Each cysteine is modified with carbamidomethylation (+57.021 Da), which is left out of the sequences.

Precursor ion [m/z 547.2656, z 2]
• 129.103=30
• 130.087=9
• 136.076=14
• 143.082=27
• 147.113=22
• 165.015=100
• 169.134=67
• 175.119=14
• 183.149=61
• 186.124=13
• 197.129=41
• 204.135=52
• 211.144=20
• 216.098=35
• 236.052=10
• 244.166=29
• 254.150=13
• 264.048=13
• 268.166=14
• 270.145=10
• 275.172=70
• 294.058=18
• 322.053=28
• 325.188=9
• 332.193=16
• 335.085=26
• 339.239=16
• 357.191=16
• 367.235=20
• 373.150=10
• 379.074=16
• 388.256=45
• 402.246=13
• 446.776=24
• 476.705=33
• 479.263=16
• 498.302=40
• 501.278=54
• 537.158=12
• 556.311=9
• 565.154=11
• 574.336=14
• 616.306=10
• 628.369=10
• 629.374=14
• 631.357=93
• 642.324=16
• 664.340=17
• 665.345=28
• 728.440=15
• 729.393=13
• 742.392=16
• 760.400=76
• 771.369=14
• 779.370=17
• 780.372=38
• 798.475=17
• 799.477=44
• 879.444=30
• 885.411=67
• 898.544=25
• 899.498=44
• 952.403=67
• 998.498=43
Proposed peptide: TNVDFDLNR
Conf.: 80%
Other contenders: other [20%]
Precursor neutral mass: 1092.517 Da
Annotation: y1 at 175.12, b2 at 216.10, y3 at 402.25, y5 at 664.34, y6 at 779.37

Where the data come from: Taxon: Moorella thermoacetica ATCC 39073. The sample: strain: ATCC 39073. The proteins had been digested by trypsin. Setup: Orbitrap Fusion Lumos, HCD.